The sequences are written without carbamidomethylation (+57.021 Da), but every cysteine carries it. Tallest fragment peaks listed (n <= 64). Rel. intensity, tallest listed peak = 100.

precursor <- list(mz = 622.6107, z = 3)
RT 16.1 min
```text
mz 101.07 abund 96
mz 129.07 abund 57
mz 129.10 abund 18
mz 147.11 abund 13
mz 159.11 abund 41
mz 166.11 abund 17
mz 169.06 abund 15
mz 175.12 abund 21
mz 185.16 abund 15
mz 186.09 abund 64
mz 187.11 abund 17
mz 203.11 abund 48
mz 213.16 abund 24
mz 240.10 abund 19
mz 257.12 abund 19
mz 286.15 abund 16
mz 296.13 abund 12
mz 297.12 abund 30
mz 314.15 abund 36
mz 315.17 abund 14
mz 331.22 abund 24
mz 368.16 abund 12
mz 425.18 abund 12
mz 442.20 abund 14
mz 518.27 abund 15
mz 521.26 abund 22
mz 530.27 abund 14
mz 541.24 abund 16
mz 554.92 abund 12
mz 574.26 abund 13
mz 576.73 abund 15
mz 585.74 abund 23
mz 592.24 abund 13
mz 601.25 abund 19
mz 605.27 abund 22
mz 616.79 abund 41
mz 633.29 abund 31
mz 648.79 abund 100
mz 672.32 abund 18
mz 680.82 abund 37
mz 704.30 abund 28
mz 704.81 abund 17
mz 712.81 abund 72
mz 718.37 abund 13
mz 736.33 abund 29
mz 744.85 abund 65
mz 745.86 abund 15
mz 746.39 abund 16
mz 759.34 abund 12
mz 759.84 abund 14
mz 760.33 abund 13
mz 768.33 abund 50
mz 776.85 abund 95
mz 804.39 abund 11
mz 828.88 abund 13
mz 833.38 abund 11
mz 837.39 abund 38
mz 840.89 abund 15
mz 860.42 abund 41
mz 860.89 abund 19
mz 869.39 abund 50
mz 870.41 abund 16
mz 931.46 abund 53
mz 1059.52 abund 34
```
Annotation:
a2	101.07
b2	129.07
y2 2+	166.11
y1	175.12
b3	186.09
int(QQ)	257.12
a4	286.15
b4-H2O	296.13
b4-NH3	297.12
b4	314.15
y2	331.22
b5-NH3	425.18
b5	442.20
y8 2+	541.24
y9 2+	605.27
y10-CH4SO 2+	616.79
y10 2+	648.79
y11-CH4SO 2+	680.82
y11-NH3 2+	704.30
y11 2+	712.81
y12-CH4SO 2+	744.85
b8-NH3	768.33
y12 2+	776.85
y14-CH4SO 2+	837.39
y14 2+	869.39
Rank 1: GAGQQQSQEM[Oxidation]MEVDRR (55%) or GAGQQQSQEMM[Oxidation]EVDRR (45%)
Species: Homo sapiens | Precursor neutral mass: 1864.810 Da

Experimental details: Sample origin: Homo sapiens. Digestion of the proteins employed trypsin. Peptides were fragmented with HCD.